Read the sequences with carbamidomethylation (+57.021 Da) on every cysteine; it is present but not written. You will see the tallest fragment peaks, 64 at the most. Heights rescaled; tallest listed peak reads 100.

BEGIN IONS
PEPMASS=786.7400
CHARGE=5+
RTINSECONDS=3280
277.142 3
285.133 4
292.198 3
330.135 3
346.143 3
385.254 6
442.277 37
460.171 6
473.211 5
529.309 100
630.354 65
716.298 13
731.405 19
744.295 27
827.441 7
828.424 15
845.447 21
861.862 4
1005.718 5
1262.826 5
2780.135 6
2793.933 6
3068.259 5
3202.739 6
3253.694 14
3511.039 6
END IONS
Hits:
1) DQDTFHPSGGSHTTHGSESDGHSHGSQEGGANTTSGPIR, low
Assigned peaks: 385.254 y3; 442.277 y4; 529.309 y5; 630.354 y6; 731.405 y7; 845.447 y8; 460.171 b4; 744.295 b6; 827.441 y8-H2O; 828.424 y8-NH3; 716.298 a6; 285.133 internal-FH

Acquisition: This sample is of Homo sapiens origin. The sample: method: SILAC spike-in standard, Q Exactive LC-MS/MS. The experiment used HCD for fragmentation.